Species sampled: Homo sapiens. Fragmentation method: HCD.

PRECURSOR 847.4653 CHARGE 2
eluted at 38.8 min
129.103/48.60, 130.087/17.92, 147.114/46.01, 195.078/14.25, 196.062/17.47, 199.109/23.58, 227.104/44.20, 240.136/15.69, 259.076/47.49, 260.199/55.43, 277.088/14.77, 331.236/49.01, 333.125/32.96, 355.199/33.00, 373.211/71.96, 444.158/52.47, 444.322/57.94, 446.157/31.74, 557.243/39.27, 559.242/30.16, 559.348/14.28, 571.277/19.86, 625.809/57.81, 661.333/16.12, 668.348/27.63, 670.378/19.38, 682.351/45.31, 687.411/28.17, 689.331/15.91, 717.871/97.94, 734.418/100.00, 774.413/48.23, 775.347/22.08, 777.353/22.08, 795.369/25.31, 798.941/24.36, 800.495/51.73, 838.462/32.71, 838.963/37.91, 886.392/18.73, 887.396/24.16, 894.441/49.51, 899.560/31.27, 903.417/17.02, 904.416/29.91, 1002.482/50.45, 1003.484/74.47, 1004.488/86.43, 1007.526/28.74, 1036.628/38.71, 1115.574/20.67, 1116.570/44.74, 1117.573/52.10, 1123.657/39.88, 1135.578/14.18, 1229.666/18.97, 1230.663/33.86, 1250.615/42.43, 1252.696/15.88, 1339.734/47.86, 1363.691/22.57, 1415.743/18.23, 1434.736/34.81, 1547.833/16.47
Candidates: {"PEKSESHVIQDIALK": 0.99}
Modifications: none | Molecular formula: C74H124N20O25 | Precursor mass error: +6.7 ppm | Explained intensity: 61% | From protein: DENN domain-containing protein 10 (DENND10, Q8TCE6) | Residues: 290-304
Fragment matches: 734.418 (y13^2), 717.871 (b13^2), 444.322 (y4), 625.809 (b11^2), 260.199 (y2), 1117.573 (b10-18), 800.495 (y7), 894.441 (b8), 331.236 (y3), 129.103 (y1-18), 774.413 (b14^2), 1339.734 (y12), 147.114 (y1), 682.351 (b12^2), 227.104 (b2), 1250.615 (b11), 1123.657 (y10), 1036.628 (y9), 838.963 (prec-18^2 iso1), 1434.736 (b13), 355.199 (b3), 838.462 (prec-18^2), 899.560 (y8), 1007.526 (b9), 687.411 (y6), 795.369 (b7), 798.941 (y14^2), 199.109 (a2), 1363.691 (b12), 777.353 (b7-18), 571.277 (b5), 130.087 (y1-17), 1547.833 (b14), 1252.696 (y11), 559.348 (y5), 1135.578 (b10)